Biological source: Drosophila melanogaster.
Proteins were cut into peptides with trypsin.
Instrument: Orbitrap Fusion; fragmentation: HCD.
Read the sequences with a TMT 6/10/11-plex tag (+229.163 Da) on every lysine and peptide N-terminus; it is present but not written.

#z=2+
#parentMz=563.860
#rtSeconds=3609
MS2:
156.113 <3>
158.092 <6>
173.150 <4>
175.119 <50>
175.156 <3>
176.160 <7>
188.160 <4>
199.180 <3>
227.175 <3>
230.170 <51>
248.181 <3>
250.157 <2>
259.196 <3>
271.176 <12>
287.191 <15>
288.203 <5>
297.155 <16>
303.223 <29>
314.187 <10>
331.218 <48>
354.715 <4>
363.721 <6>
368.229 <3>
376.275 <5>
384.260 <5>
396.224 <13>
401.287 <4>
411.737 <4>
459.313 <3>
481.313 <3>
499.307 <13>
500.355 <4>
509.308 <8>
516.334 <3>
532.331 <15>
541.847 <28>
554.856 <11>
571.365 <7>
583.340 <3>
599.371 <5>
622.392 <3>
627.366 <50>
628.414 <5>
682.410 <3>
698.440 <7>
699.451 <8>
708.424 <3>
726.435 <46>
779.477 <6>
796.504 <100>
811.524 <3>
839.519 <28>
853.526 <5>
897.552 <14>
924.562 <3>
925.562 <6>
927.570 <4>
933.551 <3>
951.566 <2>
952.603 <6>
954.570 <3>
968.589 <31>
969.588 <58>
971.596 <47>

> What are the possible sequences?
TPAQVLLR [almost certain]

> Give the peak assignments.
* 175.119 = y1
* 288.203 = y2
* 401.287 = y3
* 500.355 = y4
* 628.414 = y5
* 699.451 = y6
* 796.504 = y7
* 331.218 = b1
* 499.307 = b3
* 627.366 = b4
* 726.435 = b5
* 839.519 = b6
* 952.603 = b7
* 158.092 = y1-NH3
* 271.176 = y2-NH3
* 384.260 = y3-NH3
* 779.477 = y7-NH3
* 708.424 = b5-H2O
* 303.223 = a1
* 599.371 = a4
* 698.440 = a5
* 811.524 = a6
* 554.856 = parent-H2O 2+
* 199.180 = internal-LL-CO
* 227.175 = internal-LL
* 297.155 = internal-PAQ
* 396.224 = internal-PAQV
* 509.308 = internal-PAQVL
* 622.392 = internal-PAQVLL
* 230.170 = whole tag